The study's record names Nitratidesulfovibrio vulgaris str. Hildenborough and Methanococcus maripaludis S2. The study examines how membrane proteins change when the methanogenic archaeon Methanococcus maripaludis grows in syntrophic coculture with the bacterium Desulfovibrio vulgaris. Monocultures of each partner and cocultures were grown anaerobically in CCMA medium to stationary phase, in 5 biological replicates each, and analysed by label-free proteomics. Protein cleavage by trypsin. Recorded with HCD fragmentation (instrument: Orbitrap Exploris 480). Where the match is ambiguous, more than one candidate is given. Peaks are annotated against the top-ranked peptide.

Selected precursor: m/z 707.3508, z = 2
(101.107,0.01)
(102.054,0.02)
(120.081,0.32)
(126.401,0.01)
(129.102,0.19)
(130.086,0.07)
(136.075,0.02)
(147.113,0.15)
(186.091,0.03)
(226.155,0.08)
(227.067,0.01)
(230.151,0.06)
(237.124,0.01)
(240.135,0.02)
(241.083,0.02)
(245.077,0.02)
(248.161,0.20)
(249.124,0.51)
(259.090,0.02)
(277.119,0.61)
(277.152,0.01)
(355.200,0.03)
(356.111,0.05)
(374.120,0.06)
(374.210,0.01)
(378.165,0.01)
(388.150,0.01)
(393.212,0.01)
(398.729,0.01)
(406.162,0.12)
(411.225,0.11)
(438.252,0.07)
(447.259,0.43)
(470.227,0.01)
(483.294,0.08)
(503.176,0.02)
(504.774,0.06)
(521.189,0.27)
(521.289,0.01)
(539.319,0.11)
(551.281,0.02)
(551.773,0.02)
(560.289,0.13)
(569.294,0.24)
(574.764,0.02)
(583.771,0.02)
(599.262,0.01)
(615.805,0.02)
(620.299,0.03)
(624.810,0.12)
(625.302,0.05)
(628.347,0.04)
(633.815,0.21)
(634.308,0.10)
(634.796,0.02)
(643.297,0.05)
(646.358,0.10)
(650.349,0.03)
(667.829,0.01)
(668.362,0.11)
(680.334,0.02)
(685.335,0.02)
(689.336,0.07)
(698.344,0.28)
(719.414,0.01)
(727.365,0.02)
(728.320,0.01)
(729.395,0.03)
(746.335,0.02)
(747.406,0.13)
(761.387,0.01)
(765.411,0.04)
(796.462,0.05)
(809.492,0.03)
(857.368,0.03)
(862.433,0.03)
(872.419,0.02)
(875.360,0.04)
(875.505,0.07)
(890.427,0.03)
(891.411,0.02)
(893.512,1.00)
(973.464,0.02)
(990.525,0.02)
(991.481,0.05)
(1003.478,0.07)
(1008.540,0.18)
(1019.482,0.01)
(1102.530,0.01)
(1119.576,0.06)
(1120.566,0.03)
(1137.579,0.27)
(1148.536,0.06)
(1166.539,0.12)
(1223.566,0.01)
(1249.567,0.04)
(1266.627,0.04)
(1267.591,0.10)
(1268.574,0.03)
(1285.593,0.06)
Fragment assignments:
- 147.113: y1 +K
- 248.161: y2 +T
- 411.225: y3 +Y
- 539.319: y4 +K
- 668.362: y5 +E
- 796.462: y6 +K
- 398.729: y6²⁺
- 893.512: y7 +P
- 447.259: y7²⁺
- 1008.540: y8 +D
- 504.774: y8²⁺
- 1137.579: y9 +E
- 569.294: y9²⁺
- 1266.627: y10 +E
- 633.815: y10²⁺
- 277.119: b2 +FE
- 406.162: b3 +E
- 521.189: b4 +D
- 746.335: b6 +PK
- 1003.478: b8 +EK
- 1166.539: b9 +Y
- 583.771: b9²⁺
- 1267.591: b10 +T
- 129.102: y1-H2O
- 130.086: y1-NH3
- 230.151: y2-H2O
- 393.212: y3-H2O
- 650.349: y5-H2O
- 875.505: y7-H2O
- 438.252: y7-H2O²⁺
- 990.525: y8-H2O
- 1119.576: y9-H2O
- 560.289: y9-H2O²⁺
- 624.810: y10-H2O²⁺
- 388.150: b3-H2O
- 503.176: b4-H2O
- 728.320: b6-H2O
- 857.368: b7-H2O
- 1148.536: b9-H2O
- 574.764: b9-H2O²⁺
- 1249.567: b10-H2O
- 249.124: a2
- 378.165: a3
- 698.344: prec-H2O²⁺
- 226.155: internal-PK
- 227.067: internal-ED-H2O
- 245.077: internal-ED
- 355.200: internal-PKE
- 356.111: internal-EED-H2O
- 374.120: internal-EED
- 470.227: internal-EDPK
- 483.294: internal-PKEK
- 646.358: internal-PKEKY
- 747.406: internal-PKEKYT
- 101.107: immonium K
- 102.054: immonium E
- 120.081: immonium F
- 136.075: immonium Y
Peptide: FEEDPKEKYTK (prob. 99%)
Calculated mass: 1412.6824 Da
Precursor mass error: +3.3 ppm
Cleavages seen: 10 of 10
Measured neutral mass: 1412.687 Da
Stretches of unproven order: none